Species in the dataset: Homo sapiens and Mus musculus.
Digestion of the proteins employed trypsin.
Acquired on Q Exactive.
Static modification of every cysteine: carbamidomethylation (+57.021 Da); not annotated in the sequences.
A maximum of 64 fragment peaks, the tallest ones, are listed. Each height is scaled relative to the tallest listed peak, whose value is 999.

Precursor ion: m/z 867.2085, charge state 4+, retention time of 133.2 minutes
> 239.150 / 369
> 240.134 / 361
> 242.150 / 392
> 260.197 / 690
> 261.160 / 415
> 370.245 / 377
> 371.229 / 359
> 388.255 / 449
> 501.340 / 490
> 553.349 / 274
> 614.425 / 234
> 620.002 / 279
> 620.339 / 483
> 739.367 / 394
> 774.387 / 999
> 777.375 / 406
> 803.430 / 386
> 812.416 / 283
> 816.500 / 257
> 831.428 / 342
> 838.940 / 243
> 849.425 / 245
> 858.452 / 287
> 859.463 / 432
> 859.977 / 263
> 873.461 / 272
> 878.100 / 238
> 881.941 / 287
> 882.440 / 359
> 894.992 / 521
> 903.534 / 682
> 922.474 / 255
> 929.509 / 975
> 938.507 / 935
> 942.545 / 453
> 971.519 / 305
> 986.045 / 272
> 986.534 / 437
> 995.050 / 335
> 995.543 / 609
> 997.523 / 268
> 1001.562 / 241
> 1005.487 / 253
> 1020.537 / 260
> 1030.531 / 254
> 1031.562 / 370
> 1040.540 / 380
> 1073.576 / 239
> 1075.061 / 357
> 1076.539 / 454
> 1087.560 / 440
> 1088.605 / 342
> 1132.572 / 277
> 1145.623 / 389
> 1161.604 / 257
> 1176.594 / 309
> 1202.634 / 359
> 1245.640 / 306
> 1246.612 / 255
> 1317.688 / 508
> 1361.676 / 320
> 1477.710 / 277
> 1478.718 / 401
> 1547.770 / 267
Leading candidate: IVGHLTHALKQGEYGLASICN[+0.9840]GGGGASAMLIQKL, 0.95
Theoretical neutral mass: 3464.7908 Da; Precursor error: +4.1 ppm; Share of listed intensity explained: 60%; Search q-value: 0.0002; Protein match: Acetyl-CoA acetyltransferase, mitochondrial (ACAT1, P24752); Measured neutral mass: 3464.805 Da; Order not fixed by the main ion series: I1-H4, L5-L9, K10-L16, A28-M29, K33-L34
What each peak is: 260.197 y2 | 388.255 y3 | 501.340 y4 | 614.425 y5 | 816.500 y7 | 903.534 y8 | 1088.605 y11 | 1145.623 y12 | 1202.634 y13 | 1317.688 y14 | 1477.710 y15 | 739.367 y15^2 | 1020.537 y30^3 | 942.545 b9 | 859.463 b16^2 | 894.992 b17^2 | 938.507 b18^2 | 995.050 b19^2 | 1075.061 b20^2 | 1132.572 b21^2 | 774.387 b22^3 | 812.416 b24^3 | 1246.612 b25^2 | 831.428 b25^3 | 370.245 y3-18 | 371.229 y3-17 | 922.474 y19-18^2 | 929.509 b18-18^2 | 986.045 b19-18^2 | 986.534 b19-17^2 | 242.150 int. IQ | 995.543 b19^2 M+1 | 1478.718 y15 M+1